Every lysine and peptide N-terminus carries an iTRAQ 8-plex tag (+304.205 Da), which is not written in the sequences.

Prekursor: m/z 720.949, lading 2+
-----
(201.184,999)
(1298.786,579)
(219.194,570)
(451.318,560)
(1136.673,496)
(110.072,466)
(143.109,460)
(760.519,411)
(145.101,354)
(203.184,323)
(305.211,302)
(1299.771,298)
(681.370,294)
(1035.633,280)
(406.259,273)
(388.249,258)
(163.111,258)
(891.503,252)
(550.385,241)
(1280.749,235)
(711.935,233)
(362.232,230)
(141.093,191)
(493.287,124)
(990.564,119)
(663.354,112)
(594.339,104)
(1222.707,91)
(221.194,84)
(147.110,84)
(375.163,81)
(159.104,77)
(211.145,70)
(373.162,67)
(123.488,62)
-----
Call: TSTSPIVK
Est. probability: 99%
Calculated mass: 1439.8809 Da
Matched intensity: 33%
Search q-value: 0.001
Observed mass: 1439.883 Da
Order not fixed by the main ion series: P5-I6
Ion assignments: whole tag at 305.21; b1+ at 406.26; y1+ at 451.32; b2+ at 493.29; y2+ at 550.39; b3+ at 594.34; b4-H2O+ at 663.35; b4+ at 681.37; p-H2O++ at 711.94; y4+ at 760.52; b6+ at 891.50; y7+ at 1035.63

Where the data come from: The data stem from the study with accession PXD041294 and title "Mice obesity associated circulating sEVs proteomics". Plasma/serum diluted in PBS, differential centrifugation, ultracentrifugation at 160,000 x g with 0.22 µm filtration to isolate sEVs; trypsin digestion, iTRAQ 8-plex labelling, two-dimensional LC, Q Exactive Orbitrap DDA top 20. Experimental condition: organism: Mus musculus; strain: C57BL/6; material: circulating small extracellular vesicles from blood; extract: ultracentrifugation-purified small extracellular vesicles, tryptic peptides; diet: control diet and high fat diet samples mixed (iTRAQ). The peptides come from proteins digested with trypsin. MS/MS acquired on Q Exactive.